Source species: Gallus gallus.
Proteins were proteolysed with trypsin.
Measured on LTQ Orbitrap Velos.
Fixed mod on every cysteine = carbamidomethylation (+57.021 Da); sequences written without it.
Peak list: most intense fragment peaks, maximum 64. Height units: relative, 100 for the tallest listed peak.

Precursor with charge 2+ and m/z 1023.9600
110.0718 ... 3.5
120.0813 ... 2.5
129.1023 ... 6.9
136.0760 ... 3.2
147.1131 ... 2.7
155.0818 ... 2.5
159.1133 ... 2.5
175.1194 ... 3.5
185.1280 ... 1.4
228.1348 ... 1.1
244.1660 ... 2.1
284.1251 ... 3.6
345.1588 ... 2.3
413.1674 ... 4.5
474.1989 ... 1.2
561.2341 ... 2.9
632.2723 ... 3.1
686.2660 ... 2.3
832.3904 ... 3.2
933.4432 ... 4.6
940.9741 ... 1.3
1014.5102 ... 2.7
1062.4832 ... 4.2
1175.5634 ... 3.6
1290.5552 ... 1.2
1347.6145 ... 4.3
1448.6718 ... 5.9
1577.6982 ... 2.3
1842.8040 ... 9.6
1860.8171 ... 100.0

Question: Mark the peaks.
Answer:
- 185.1280: y1 +R(+10)
- 345.1588: y2 +C
- 474.1989: y3 +E
- 561.2341: y4 +S
- 632.2723: y5 +A
- 832.3904: y7 +SL
- 933.4432: y8 +T
- 1062.4832: y9 +E
- 1175.5634: y10 +L
- 1347.6145: y12 +GD
- 1448.6718: y13 +T
- 1577.6982: y14 +E
- 1860.8171: y17 +PGE
- 1842.8040: y17-H2O
- 159.1133: a2
- 155.0818: int. PG
- 284.1251: int. PGE
- 413.1674: int. PGEE

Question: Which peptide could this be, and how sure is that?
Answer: SVPGEETGDLETSLASECR(+10) (confident, 99%)

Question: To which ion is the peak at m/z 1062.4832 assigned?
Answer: The peak at m/z 1062.4832 is assigned to y9, which represents the last 9 residues (ETSLASECR), charge 1+.

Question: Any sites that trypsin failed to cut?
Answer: No missed sites.